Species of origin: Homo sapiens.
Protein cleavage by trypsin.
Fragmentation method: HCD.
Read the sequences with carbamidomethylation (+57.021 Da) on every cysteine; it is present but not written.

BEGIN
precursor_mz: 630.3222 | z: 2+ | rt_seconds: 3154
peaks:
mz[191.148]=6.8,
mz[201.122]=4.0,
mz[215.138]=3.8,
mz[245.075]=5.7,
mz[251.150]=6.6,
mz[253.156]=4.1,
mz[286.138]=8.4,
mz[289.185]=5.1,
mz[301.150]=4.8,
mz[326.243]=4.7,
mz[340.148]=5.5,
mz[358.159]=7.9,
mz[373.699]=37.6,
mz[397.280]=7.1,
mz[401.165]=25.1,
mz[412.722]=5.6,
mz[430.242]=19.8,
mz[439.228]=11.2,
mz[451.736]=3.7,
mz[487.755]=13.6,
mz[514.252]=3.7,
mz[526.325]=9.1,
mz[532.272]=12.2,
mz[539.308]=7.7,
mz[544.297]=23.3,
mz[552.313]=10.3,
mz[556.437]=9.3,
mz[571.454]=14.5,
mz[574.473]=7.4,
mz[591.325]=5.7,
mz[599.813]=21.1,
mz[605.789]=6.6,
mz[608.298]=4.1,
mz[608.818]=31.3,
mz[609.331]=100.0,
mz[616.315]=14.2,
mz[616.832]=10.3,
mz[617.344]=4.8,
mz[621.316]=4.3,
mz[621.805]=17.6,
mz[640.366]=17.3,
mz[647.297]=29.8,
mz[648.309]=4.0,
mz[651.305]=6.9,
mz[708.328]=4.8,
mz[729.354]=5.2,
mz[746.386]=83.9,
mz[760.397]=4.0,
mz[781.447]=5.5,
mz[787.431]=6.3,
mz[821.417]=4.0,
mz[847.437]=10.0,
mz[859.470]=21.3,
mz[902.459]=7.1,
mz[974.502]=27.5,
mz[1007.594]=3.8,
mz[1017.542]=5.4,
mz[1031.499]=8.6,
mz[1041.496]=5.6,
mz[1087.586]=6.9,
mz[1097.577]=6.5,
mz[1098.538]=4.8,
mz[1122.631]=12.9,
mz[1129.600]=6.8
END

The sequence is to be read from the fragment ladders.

Precursor m/z = 630.3222, charge = 2+, neutral mass = 1258.630 Da.

With water plus a proton (19.018) as the starting point, the y ladder from the C-terminus reads:
y(n) 439.228: +420.210 = an unresolved gap
y(n) 552.313: +113.085 = L/I
y(n) 609.331: +57.018 = G
y(n) 746.386: +137.055 = H
y(n) 859.470: +113.084 = L/I
y(n) 974.502: +115.032 = D
y(n) 1087.586: +113.084 = L/I
Whole peptide (MH+) minus the last y ion: 172.05 = a gap that may be D + G (this step gives no order)

b ladder as read from the N-terminus, with a proton (1.007) as the base:
b2 286.138: +285.131 = a gap that may be E + R, or V + W (this step gives no order)
b3 401.165: +115.027 = D
b4 514.252: +113.087 = L/I
b5 651.305: +137.053 = H
b6 708.328: +57.023 = G
b7 821.417: +113.089 = L/I
Subtract the last b ion from the whole peptide (MH+, less water): 420.21 = an unresolved gap

Together the steps give [172.05 Da]LDLHGL[420.210 Da], with each open stretch written as its mass. Read L as L or I.

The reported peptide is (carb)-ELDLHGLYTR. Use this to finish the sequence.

- (carb)-E: calculated 172.048, observed 172.05
- YTR: calculated 420.212, observed 420.210
Whole peptide: calculated 1258.631 Da, measured 1258.630.

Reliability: near certain, 99%
Ion assignments: 251.150 [int LH], 286.138 [b2], 373.699 [y6^2], 401.165 [b3], 430.242 [y7^2], 439.228 [y3], 487.755 [y8^2], 514.252 [b4], 544.297 [y9^2], 552.313 [y4], 591.325 [y5-H2O], 609.331 [y5], 621.316 [prec-H2O^2], 621.805 [prec-NH3^2], 651.305 [b5], 708.328 [b6], 746.386 [y6], 821.417 [b7], 859.470 [y7], 974.502 [y8], 1087.586 [y9]